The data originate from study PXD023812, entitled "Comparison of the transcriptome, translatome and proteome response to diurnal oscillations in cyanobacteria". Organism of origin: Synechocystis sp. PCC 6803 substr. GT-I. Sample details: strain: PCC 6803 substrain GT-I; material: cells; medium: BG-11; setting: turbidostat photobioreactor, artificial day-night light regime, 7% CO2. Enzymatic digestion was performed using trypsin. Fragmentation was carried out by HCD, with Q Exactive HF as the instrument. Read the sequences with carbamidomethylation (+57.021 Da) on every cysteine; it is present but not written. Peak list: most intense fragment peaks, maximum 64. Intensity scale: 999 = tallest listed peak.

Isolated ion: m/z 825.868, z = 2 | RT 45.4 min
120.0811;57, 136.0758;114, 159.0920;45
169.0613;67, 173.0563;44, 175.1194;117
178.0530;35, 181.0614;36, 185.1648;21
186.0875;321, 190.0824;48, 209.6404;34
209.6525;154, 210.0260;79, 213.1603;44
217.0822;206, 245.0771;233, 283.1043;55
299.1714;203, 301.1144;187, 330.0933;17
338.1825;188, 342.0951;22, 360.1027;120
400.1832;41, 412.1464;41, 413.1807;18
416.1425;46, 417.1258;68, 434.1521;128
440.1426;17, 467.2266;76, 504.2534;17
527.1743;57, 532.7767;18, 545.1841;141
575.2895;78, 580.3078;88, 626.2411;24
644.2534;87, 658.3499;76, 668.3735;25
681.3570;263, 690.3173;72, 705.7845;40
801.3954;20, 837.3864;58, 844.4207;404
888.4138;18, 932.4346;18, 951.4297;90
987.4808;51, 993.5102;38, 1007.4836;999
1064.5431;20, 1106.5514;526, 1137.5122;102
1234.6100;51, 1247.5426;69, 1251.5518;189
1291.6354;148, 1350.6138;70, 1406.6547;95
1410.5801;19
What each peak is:
y7 1007.4836
y8 1106.5514
y6 844.4207
internal GQ 186.0875
y5 681.3570
b2 245.0771
a2 217.0822
y2 338.1825
internal DGQ 301.1144
y10 1291.6354
b5 545.1841
b3 360.1027
y1 175.1194
immonium Y 136.0758
y11 1406.6547
y4 580.3078
b6 644.2534
y3 467.2266
b4 417.1258
b5-H2O 527.1743
y9 1234.6100
internal DG 173.0563
internal DGQV 400.1832
b6-H2O 626.2411
b3-H2O 342.0951
ID: DEDGQVYYTLEYR - high
Chemical formula: C73H103N17O27
Bonds covered: 11 of 12
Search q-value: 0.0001
From protein: CyanoP (psbP, P73952)
Organism: Synechocystis sp.
Precursor neutral mass: 1649.721 Da
Residues whose order the peaks leave open: D1-E2